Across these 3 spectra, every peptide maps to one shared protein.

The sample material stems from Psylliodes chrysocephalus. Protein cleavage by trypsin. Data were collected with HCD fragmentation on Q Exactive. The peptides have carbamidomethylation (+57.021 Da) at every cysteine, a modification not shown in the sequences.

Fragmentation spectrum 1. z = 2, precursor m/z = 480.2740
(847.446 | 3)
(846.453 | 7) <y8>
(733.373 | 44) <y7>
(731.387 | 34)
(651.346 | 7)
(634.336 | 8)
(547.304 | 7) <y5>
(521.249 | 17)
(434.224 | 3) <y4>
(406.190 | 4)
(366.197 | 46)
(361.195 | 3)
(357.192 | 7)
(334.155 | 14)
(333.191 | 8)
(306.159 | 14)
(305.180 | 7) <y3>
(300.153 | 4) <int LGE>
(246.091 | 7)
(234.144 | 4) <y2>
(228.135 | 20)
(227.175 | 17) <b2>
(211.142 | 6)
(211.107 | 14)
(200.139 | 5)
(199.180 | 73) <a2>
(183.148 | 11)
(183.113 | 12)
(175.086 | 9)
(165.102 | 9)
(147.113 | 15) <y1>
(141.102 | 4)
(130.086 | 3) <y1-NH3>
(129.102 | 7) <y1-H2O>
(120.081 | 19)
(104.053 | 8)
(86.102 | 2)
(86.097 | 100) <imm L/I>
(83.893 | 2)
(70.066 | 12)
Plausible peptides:
* LLGELEASK [very high]

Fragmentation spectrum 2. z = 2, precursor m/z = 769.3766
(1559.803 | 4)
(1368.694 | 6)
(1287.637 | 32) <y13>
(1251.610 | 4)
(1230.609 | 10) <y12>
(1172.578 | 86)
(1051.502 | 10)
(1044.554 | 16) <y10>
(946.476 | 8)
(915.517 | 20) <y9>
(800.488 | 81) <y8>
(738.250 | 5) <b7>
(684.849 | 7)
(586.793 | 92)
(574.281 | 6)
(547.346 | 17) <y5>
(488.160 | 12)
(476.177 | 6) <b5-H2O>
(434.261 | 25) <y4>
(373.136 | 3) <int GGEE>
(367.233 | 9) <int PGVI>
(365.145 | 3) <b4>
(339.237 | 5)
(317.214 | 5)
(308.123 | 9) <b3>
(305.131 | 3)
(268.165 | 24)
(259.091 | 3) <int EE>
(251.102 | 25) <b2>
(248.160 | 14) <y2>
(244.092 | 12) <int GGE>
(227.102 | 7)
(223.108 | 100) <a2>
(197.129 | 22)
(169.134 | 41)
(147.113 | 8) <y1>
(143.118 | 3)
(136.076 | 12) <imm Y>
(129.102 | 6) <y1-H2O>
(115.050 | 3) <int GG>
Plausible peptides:
* SYGGEEDPGVISVTK [very high]

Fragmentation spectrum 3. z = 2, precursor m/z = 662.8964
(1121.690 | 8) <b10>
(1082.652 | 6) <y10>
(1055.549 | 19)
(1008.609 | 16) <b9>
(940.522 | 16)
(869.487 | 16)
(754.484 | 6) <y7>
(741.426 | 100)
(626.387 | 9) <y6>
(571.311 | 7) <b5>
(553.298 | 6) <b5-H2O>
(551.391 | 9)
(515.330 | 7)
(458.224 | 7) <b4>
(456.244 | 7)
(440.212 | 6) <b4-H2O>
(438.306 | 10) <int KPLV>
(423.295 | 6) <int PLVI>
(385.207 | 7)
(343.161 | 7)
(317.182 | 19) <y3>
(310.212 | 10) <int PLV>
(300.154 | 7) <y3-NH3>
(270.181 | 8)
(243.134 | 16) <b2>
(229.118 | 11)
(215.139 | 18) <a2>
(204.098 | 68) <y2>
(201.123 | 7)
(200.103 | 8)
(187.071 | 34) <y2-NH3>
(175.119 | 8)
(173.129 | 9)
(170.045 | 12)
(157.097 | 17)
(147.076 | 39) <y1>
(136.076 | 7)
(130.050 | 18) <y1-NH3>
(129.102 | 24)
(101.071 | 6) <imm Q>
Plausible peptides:
* LENTLKPLVIGQ [very high]
Probable co-eluting peptide: GVLDAQPELNIR, 2+, precursor 662.87. Ions: 157.10 is b2, 175.12 is y1, 270.18 is b3, 385.21 is b4, 456.24 is b5, 515.33 is y4, 741.43 is y6, 869.49 is y7, 940.52 is y8, 1055.55 is y9

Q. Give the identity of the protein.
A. Transaldolase (PSYICH_LOCUS2941, A0A9P0CM88).

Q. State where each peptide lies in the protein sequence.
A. SYGGEEDPGVISVTK (205-219), LLGELEASK (259-267), LENTLKPLVIGQ (322-333).

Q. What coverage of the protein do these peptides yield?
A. Coverage 11% (36/333 residues).